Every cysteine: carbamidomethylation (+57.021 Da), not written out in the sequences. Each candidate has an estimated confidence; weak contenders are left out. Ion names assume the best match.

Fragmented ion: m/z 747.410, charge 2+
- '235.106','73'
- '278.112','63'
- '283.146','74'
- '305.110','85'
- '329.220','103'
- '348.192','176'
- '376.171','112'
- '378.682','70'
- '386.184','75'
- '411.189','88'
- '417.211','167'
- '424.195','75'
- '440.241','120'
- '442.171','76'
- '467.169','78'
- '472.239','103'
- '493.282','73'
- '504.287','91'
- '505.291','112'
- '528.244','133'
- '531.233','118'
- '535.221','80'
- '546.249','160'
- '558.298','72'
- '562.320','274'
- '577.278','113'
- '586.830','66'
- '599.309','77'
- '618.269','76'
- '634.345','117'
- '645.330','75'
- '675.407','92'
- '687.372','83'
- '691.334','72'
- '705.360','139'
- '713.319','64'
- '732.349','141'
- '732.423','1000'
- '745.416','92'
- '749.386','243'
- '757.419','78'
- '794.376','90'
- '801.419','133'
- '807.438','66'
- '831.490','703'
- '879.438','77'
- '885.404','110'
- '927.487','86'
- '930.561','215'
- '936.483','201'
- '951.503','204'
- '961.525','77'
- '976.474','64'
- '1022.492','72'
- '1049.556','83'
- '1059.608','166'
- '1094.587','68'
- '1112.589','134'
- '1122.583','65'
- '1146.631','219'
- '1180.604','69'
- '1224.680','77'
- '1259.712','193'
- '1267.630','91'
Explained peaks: 505.29 (y5) | 562.32 (y6 +G) | 675.41 (y7 +I) | 732.42 (y8 +G) | 831.49 (y9 +V) | 930.56 (y10 +V) | 1059.61 (y11 +E) | 1146.63 (y12 +S) | 1259.71 (y13 +L) | 235.11 (b2 +SF) | 348.19 (b3 +L) | 329.22 (y3-H2O) | 417.21 (b4-H2O) | 546.25 (b5-H2O) | 645.33 (b6-H2O) | 801.42 (b8-H2O)
Candidate: SFLSEVVGIGSASIK (confidence 0.90)
Modified residues: none
Formula: C67H112N16O22
Calculated monoisotopic mass: 1492.8137 Da
Bonds covered: 9 of 14

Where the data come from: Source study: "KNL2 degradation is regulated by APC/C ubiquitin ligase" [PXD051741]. Species sampled: Arabidopsis thaliana. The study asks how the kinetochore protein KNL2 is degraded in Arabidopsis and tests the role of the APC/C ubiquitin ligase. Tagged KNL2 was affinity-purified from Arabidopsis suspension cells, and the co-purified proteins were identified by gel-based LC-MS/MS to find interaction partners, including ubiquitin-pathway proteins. Experimental condition: extract: IgG bead affinity purification, in-gel tryptic digest. The proteins underwent trypsin digestion. Spectra from maXis.